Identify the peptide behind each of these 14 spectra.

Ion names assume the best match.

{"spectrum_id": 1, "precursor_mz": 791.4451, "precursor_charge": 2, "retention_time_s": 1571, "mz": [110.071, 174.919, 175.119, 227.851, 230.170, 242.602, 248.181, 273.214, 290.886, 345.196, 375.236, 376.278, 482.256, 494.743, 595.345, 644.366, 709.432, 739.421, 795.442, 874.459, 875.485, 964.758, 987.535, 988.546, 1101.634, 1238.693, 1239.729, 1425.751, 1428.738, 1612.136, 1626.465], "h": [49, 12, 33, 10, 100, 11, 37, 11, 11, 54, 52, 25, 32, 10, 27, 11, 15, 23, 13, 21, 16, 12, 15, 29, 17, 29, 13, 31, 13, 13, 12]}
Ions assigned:
110.071 → imm. H
175.119 → y1
230.170 → intact tag
345.196 → b1
375.236 → y3
482.256 → b2
595.345 → b3
795.442 → b5
874.459 → y8
987.535 → y9
Candidate: [TMT6plex]-DHLISVTPDSIR
Estimated probability: 99%

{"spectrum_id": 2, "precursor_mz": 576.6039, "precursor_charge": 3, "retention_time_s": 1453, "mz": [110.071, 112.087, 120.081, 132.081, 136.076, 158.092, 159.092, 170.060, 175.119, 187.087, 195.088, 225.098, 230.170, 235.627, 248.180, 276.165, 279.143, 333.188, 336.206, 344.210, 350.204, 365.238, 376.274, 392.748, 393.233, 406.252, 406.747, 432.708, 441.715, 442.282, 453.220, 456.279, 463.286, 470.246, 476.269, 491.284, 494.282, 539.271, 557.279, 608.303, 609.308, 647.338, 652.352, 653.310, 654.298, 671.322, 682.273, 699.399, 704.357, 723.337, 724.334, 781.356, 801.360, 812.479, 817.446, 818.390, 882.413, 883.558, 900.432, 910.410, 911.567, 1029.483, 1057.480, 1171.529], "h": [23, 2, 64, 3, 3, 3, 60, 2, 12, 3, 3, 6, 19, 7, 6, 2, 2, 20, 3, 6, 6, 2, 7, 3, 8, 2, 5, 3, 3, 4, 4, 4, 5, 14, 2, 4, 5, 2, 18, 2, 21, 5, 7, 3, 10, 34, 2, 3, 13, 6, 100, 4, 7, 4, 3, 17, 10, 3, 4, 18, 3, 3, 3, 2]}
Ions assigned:
110.071 → imm. H
112.087 → imm. R-NH3
120.081 → imm. F
136.076 → imm. Y
158.092 → y1-NH3
159.092 → imm. W
175.119 → y1
195.088 → internal-HG
225.098 → internal-SH
230.170 → intact tag
235.627 → y4^2
276.165 → y2
279.143 → y5^2
333.188 → y3
365.238 → a1
393.233 → b1
453.220 → y4-NH3
470.246 → y4
476.269 → b2-H2O
494.282 → b2
539.271 → y5-H2O
557.279 → y5
609.308 → b3
653.310 → y6-H2O
654.298 → y6-NH3
671.322 → y6
724.334 → b4
801.360 → y7-NH3
818.390 → y7
910.410 → b5
1029.483 → a6
1057.480 → b6
1171.529 → b7
Candidate: [TMT6plex]-YTDDWFNSHGTR
Estimated probability: 99%

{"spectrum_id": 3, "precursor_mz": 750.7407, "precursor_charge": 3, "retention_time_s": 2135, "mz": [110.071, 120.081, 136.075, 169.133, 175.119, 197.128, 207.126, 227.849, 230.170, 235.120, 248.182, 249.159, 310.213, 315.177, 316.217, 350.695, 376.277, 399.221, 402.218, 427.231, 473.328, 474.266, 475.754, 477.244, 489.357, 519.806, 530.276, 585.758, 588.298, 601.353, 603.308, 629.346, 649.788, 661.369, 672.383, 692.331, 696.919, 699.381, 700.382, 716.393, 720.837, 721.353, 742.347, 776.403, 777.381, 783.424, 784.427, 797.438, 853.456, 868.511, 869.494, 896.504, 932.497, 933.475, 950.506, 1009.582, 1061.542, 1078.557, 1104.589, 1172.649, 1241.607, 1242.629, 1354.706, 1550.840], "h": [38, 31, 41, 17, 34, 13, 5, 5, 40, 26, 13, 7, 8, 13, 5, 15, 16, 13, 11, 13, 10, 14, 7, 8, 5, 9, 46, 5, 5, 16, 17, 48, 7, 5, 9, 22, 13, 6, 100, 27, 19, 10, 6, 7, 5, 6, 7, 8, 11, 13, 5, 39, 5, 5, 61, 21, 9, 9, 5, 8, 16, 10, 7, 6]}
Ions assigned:
110.071 → imm. H
136.075 → imm. Y
169.133 → internal-PV-CO
175.119 → y1
197.128 → internal-PV
207.126 → internal-PH-CO
230.170 → intact tag
235.120 → internal-PH
310.213 → internal-PVL
402.218 → b2
427.231 → y7^2
474.266 → y4
475.754 → y8^2
477.244 → internal-PHLE
530.276 → b3
601.353 → a4
603.308 → y5
629.346 → b4
661.369 → internal-PHLEAL
672.383 → a5
700.382 → b5
716.393 → y6
797.438 → b6
853.456 → y7
868.511 → a7
896.504 → b7
932.497 → y8-H2O
933.475 → y8-NH3
950.506 → y8
1009.582 → b8
1061.542 → y9-NH3
1078.557 → y9
1172.649 → b9
1241.607 → y10
1354.706 → y11
1550.840 → y13
Candidate: [TMT6plex]-GDQVAPVLYQPHLEALDR
Estimated probability: 99%

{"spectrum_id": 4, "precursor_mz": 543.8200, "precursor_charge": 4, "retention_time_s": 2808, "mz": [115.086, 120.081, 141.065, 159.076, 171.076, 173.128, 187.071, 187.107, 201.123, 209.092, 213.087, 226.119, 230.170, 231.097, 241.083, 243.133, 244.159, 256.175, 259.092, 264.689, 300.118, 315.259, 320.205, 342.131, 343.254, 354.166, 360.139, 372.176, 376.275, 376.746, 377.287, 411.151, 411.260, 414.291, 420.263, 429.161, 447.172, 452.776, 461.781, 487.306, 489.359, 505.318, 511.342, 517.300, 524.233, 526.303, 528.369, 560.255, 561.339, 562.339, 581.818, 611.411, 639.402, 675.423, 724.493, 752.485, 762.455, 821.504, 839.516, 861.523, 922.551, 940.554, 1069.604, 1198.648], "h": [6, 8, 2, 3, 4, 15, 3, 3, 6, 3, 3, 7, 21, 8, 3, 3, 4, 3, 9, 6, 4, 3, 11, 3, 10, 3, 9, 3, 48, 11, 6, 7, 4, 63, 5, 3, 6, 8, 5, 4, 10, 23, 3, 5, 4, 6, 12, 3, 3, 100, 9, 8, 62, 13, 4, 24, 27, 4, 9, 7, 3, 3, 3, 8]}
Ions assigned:
159.076 → internal-GE-CO
173.128 → internal-LS-CO
187.071 → internal-GE
187.107 → internal-VS
201.123 → internal-LS
213.087 → internal-TE-H2O
226.119 → internal-PQ
230.170 → intact tag
231.097 → internal-TE
241.083 → internal-EE-H2O
243.133 → internal-EL
244.159 → y2-H2O^2
259.092 → internal-EE
315.259 → a1
342.131 → internal-TEE-H2O
343.254 → b1
354.166 → internal-EEL-H2O
360.139 → internal-TEE
372.176 → internal-EEL
376.275 → y1
414.291 → b2
447.172 → internal-STEE
487.306 → y2-H2O
505.318 → y2
511.342 → b3
562.339 → y3
611.411 → a4
639.402 → b4
675.423 → y4
724.493 → a5
752.485 → b5
762.455 → y5
821.504 → b6-H2O
839.516 → b6
861.523 → y6
922.551 → b7-H2O
1069.604 → b8
1198.648 → b9
Candidate: [TMT6plex]-IAPQLSTEELVSLGEK[TMT6plex]
Estimated probability: 99%

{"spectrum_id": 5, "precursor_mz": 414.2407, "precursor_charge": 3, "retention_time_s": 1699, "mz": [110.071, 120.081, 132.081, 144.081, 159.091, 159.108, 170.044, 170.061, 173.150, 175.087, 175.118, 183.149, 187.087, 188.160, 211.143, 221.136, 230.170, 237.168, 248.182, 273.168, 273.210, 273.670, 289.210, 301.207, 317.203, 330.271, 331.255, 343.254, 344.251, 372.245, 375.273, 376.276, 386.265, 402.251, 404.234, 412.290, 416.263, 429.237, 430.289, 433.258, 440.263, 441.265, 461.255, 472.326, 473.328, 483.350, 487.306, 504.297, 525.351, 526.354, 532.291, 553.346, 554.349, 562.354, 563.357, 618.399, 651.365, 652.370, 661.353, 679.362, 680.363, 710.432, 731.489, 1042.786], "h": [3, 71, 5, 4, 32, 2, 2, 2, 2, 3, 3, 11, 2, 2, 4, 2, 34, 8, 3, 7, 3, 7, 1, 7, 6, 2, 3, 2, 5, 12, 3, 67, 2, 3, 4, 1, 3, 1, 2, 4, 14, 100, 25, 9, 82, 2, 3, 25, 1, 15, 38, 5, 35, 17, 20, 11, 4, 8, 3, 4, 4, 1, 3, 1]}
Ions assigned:
120.081 → imm. F
159.091 → imm. W
230.170 → intact tag
273.168 → y2-NH3^2
289.210 → a1
317.203 → b1
376.276 → y1
404.234 → b2
433.258 → a3
461.255 → b3
504.297 → a4
532.291 → b4
562.354 → y2
651.365 → a5
661.353 → b5-H2O
679.362 → b5
Candidate: [TMT6plex]-SSGAFWK[TMT6plex]
Estimated probability: 99%

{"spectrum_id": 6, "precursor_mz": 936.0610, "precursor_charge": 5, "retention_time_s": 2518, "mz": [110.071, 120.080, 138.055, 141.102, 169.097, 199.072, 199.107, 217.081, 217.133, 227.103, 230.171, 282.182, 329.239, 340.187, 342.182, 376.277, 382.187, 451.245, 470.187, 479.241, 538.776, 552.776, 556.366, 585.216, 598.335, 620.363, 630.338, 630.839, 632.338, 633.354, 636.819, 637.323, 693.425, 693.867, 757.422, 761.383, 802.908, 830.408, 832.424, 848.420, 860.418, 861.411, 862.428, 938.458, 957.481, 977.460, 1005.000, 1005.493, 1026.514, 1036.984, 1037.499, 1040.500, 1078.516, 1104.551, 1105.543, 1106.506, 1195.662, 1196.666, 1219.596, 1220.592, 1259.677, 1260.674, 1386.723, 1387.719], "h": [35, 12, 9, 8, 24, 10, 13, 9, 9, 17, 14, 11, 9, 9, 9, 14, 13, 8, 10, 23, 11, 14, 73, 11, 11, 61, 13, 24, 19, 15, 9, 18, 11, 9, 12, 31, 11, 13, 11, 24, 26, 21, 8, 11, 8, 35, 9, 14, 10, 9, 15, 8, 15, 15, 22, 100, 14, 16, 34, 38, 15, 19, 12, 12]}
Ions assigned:
110.071 → imm. H
120.080 → imm. F
230.171 → intact tag
282.182 → internal-PAL
329.239 → b1
340.187 → internal-EIP
342.182 → internal-PPF
376.277 → y1
382.187 → internal-PFH
470.187 → internal-PENE
479.241 → internal-PPFH
556.366 → y3-CH4SO
585.216 → internal-PENED
598.335 → y8-CH4SO^2
620.363 → y3
630.338 → y8^2
632.338 → b4
693.425 → y4-CH4SO
757.422 → y4
761.383 → b5
830.408 → b6-H2O
848.420 → b6
977.460 → b7
1005.000 → y15-CH4SO^2
1005.493 → y15-CH4SO^2+i
1036.984 → y15^2
1078.516 → a8
1106.506 → b8
1195.662 → y8-CH4SO
1196.666 → y8-CH4SO+i
1219.596 → b9
1220.592 → b9+i
1259.677 → y8
1260.674 → y8+i
1387.719 → y9
Candidate: [TMT6plex]-VSSEESEEIPPFHPFHPFPALPENEDTQPELYHPM[Oxidation]K[TMT6plex]
Estimated probability: 90%

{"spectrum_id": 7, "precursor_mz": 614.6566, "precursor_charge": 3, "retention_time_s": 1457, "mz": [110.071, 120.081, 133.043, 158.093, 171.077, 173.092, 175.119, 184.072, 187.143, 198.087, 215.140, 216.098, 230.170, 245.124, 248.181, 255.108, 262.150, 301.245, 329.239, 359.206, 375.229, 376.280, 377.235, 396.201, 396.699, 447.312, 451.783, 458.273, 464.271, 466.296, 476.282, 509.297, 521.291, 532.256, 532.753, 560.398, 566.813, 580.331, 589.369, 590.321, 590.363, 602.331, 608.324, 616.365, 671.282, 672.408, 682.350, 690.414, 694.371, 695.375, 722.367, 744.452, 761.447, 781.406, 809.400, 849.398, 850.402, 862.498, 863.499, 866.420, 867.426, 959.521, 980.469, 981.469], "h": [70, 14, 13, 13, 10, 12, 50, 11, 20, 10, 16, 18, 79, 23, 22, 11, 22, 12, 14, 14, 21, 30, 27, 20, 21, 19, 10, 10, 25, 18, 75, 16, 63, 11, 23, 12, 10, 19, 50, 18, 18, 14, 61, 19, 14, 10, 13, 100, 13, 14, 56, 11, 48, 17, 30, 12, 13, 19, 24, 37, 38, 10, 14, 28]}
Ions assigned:
120.081 → imm. F
158.093 → y1-NH3
173.092 → internal-TA
175.119 → y1
187.143 → internal-TL-CO
198.087 → internal-NT-H2O
215.140 → internal-TL
216.098 → internal-NT
230.170 → intact tag
245.124 → y2-NH3
262.150 → y2
377.235 → b1
458.273 → y4-H2O
464.271 → b2
476.282 → y4
521.291 → b3
580.331 → a4
589.369 → y5
608.324 → b4
672.408 → y6-H2O
690.414 → y6
694.371 → a5
722.367 → b5
761.447 → y7
781.406 → a6
809.400 → b6
849.398 → b7-NH3
850.402 → b7-NH3+i
862.498 → y8
866.420 → b7
867.426 → b7+i
959.521 → y9-NH3
980.469 → b8
Candidate: [TMT6plex]-FSGSNSGNTATLTISR
Estimated probability: 99%

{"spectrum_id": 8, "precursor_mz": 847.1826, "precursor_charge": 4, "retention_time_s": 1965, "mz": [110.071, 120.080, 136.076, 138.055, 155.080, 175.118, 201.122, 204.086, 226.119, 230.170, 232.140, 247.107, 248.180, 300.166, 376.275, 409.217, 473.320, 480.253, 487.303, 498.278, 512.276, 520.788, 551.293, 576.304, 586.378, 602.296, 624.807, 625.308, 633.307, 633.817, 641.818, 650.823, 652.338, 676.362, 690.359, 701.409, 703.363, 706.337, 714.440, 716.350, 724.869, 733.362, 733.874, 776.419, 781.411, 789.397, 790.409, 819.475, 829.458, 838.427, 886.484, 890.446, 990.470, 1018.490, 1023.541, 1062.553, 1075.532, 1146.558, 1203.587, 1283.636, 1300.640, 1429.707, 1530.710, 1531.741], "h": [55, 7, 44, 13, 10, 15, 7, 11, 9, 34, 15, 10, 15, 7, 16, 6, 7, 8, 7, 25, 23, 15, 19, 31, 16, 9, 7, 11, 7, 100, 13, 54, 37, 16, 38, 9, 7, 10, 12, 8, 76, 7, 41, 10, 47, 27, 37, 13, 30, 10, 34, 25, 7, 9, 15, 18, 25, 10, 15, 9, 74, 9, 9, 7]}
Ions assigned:
110.071 → imm. H
120.080 → imm. F
136.076 → imm. Y
155.080 → internal-PG
175.118 → y1
201.122 → internal-IS
226.119 → internal-PGA
230.170 → intact tag
409.217 → y3
480.253 → y4
487.303 → b3
512.276 → b8^2
551.293 → y5
576.304 → b9^2
586.378 → b4
602.296 → y12^2
624.807 → b10-H2O^2
625.308 → b10-NH3^2
633.817 → b10^2
641.818 → y13-H2O^2
650.823 → y13^2
652.338 → y6
690.359 → b11^2
706.337 → y14-H2O^2
714.440 → b5
724.869 → b12-H2O^2
733.874 → b12^2
781.411 → b13-H2O^2
789.397 → y7
790.409 → b13^2
829.458 → b6
886.484 → b7
890.446 → y8
1018.490 → y9
1023.541 → b8
1075.532 → y10
1146.558 → y11
1203.587 → y12
1300.640 → y13
1530.710 → y15
Candidate: [TMT6plex]-LSGVQDGHQDISLLYTEPGAGQTHTAASFR
Estimated probability: 99%

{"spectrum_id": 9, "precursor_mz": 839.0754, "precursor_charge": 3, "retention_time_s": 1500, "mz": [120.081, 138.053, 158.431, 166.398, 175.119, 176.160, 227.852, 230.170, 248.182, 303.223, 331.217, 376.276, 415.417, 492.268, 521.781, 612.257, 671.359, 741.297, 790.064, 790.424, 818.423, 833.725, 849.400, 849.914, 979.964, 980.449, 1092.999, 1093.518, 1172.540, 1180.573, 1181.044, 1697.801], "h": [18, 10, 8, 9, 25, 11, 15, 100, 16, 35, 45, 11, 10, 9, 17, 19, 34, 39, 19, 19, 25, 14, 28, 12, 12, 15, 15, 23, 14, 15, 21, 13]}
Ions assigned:
120.081 → imm. F
175.119 → y1
230.170 → intact tag
303.223 → a1
331.217 → b1
612.257 → y4
671.359 → b4
741.297 → y5
790.424 → a5
818.423 → b5
849.400 → y11^2
979.964 → y13^2
1092.999 → y15^2
1697.801 → y11
Candidate: [TMT6plex]-TPENFPC[Carbamidomethyl]K[TMT6plex]NLDENYC[Carbamidomethyl]R
Estimated probability: 90%

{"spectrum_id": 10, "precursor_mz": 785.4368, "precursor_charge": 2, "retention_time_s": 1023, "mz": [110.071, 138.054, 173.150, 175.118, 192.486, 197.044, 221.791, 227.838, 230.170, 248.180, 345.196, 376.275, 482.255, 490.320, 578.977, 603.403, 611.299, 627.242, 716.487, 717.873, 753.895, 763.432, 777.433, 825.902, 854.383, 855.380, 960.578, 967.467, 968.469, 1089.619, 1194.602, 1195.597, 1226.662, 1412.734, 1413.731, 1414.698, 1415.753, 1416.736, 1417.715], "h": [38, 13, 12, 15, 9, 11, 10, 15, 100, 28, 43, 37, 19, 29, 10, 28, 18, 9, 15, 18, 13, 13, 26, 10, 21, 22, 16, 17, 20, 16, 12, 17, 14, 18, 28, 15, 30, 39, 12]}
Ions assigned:
110.071 → imm. H
230.170 → intact tag
345.196 → b1
376.275 → y1
482.255 → b2
490.320 → y2
603.403 → y3
611.299 → b3
716.487 → y4
854.383 → b5
855.380 → b5+i
967.467 → b6
968.469 → b6+i
1194.602 → b8
1195.597 → b8+i
Candidate: [TMT6plex]-DHENELLNK[TMT6plex]
Estimated probability: 99%

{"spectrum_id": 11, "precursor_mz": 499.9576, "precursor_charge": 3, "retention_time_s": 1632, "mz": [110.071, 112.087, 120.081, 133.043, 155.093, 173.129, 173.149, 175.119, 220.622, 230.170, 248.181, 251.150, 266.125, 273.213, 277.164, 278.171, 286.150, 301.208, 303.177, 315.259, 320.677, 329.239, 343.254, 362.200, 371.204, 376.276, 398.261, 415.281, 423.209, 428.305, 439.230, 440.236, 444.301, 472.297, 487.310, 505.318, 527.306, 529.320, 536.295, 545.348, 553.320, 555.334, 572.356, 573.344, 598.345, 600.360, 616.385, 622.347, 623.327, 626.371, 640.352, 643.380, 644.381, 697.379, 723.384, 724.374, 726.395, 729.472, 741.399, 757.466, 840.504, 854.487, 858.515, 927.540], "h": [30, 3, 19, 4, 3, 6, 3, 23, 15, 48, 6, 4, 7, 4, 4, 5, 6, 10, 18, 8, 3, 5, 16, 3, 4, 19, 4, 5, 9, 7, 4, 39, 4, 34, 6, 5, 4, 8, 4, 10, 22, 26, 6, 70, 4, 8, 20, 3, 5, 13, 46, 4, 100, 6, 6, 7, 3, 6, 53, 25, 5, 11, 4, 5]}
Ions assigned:
110.071 → imm. H
112.087 → imm. R-NH3
175.119 → y1
220.622 → y3^2
230.170 → intact tag
251.150 → internal-LH
266.125 → internal-HQ
277.164 → y4^2
286.150 → y2-NH3
303.177 → y2
315.259 → a1
320.677 → y5^2
343.254 → b1
362.200 → y6-H2O^2
371.204 → y6^2
423.209 → y3-NH3
439.230 → internal-TSLH
440.236 → y3
444.301 → a2
472.297 → b2
536.295 → y4-NH3
545.348 → a3
553.320 → y4
555.334 → b3-H2O
573.344 → b3
598.345 → b9^2
616.385 → a4
622.347 → y5-H2O
623.327 → y5-NH3
626.371 → b4-H2O
640.352 → y5
644.381 → b4
723.384 → y6-H2O
724.374 → y6-NH3
729.472 → a5
741.399 → y6
757.466 → b5
840.504 → b6-H2O
854.487 → y7
858.515 → b6
927.540 → b7-H2O
Candidate: [TMT6plex]-IETALTSLHQR
Estimated probability: 99%

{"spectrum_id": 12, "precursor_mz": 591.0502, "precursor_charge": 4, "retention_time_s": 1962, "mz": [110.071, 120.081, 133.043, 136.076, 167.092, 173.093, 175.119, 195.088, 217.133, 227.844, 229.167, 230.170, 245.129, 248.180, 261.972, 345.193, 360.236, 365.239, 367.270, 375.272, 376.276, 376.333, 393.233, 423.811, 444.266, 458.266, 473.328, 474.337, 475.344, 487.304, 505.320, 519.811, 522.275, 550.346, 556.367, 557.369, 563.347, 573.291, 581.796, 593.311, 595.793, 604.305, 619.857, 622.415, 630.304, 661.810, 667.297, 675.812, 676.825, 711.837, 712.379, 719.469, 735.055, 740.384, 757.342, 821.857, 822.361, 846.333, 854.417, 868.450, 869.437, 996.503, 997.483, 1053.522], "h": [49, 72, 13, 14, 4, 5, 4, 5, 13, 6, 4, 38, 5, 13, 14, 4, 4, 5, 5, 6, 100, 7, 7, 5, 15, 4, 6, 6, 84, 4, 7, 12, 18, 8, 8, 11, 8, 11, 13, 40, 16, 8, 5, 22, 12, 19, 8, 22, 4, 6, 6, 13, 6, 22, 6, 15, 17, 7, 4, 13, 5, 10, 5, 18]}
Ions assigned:
110.071 → imm. H
120.081 → imm. F
133.043 → imm. C(cam)
136.076 → imm. Y
167.092 → internal-GH-CO
195.088 → internal-GH
217.133 → internal-PF-CO
230.170 → intact tag
245.129 → internal-PF
360.236 → y4^2
365.239 → a1
376.276 → y1
393.233 → b1
475.344 → y2
522.275 → b2
593.311 → b3
595.793 → b8^2
622.415 → y3
667.297 → b9-NH3^2
675.812 → b9^2
719.469 → y4
740.384 → b4
757.342 → b10^2
821.857 → b11^2
822.361 → b11^2+i
868.450 → b5
996.503 → b6
1053.522 → b7
Candidate: [TMT6plex]-YEAFQQGHC[Carbamidomethyl]YEPFVK[TMT6plex]
Estimated probability: 99%

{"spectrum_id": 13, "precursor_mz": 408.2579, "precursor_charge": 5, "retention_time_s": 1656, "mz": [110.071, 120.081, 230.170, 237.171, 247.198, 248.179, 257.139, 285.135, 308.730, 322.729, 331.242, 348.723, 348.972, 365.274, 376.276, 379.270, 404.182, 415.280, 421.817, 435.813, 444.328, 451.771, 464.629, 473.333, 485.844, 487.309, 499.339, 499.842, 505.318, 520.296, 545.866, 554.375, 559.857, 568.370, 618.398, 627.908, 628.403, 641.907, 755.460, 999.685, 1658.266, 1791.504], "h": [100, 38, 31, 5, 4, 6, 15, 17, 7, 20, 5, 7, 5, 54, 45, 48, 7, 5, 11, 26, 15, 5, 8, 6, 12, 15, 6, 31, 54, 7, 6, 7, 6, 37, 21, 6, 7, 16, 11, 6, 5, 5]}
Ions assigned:
110.071 → imm. H
120.081 → imm. F
230.170 → intact tag
257.139 → internal-HF-CO
285.135 → internal-HF
322.729 → b2^2
376.276 → y1
379.270 → b3^2
435.813 → b4^2
451.771 → y5^2
487.309 → y2-H2O
499.842 → b5^2
505.318 → y2
520.296 → y6^2
559.857 → b6-NH3^2
568.370 → b6^2
618.398 → y3
641.907 → b7^2
755.460 → y4
Candidate: [TMT6plex]-K[TMT6plex]GILQHFHIEK[TMT6plex]
Estimated probability: 99%

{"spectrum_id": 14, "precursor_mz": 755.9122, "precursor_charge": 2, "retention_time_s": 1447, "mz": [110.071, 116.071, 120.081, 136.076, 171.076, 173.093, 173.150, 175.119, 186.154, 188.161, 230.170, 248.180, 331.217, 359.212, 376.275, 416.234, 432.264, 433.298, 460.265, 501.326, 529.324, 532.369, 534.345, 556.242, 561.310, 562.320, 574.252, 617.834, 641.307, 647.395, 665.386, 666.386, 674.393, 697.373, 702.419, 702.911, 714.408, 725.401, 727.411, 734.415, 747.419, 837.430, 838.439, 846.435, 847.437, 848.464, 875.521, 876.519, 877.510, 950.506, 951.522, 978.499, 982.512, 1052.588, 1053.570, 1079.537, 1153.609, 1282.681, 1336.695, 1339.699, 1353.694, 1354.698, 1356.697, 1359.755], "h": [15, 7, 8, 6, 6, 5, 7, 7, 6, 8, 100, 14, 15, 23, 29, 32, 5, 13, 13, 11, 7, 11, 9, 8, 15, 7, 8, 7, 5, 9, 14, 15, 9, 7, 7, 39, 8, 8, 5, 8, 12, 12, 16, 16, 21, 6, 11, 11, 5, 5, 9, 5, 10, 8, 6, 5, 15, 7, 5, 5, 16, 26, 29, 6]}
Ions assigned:
230.170 → intact tag
331.217 → a1
359.212 → b1
376.275 → y1
432.264 → a2
433.298 → y2
460.265 → b2
534.345 → y3
561.310 → b3
665.386 → y4
674.393 → b4
837.430 → y6
846.435 → b6
950.506 → y7
Candidate: [TMT6plex]-ETTLGDMTGK[TMT6plex]
Estimated probability: 99%

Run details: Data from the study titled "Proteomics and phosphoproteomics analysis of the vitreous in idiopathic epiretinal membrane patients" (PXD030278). This one is from Homo sapiens. Vitreous lysed with protease and phosphatase inhibitors, acetone-precipitated, trypsin-digested, TMT-labelled, high-pH RP fractionated into 9 fractions, IMAC phosphopeptide enrichment; nanoLC-MS/MS on Orbitrap Exploris 480 with FAIMS, DDA HCD. Sample details: material: vitreous humor. Proteins were cut into peptides with trypsin. Instrument: Orbitrap Exploris 480, HCD.